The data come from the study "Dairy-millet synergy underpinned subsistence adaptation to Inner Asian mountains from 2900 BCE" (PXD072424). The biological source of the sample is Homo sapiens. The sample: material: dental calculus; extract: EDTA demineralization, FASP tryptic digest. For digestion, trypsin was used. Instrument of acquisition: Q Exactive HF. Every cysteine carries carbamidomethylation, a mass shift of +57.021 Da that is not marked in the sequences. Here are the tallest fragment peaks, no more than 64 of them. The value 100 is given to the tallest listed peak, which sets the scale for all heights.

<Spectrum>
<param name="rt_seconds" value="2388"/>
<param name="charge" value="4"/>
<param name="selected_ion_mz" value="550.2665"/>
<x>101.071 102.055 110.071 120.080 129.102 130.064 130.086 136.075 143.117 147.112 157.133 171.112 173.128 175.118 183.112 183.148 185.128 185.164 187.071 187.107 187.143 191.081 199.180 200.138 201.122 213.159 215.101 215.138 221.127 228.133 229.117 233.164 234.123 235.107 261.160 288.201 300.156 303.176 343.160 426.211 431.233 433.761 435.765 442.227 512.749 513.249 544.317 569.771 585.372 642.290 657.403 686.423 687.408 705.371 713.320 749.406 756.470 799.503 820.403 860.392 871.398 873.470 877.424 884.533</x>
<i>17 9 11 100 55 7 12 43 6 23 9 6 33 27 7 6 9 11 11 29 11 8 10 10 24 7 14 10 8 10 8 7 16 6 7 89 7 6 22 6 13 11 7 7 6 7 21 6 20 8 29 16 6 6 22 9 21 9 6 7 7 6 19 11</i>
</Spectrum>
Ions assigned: [(175.118, "y1"), (303.176, "y2"), (431.233, "y3"), (544.317, "y4"), (200.138, "b2"), (183.112, "b2-NH3"), (101.071, "Q immonium"), (102.055, "E immonium"), (136.075, "Y immonium")]
Leading candidate: KAYSDPSTGEPATYGELQQR (good, 85%)
Elemental formula: C94H144N26O35
Monoisotopic mass: 2197.0287 Da
Mass error: +3.7 ppm
Protein match: Plectin (PLEC, Q15149)
Protein's organism: Homo sapiens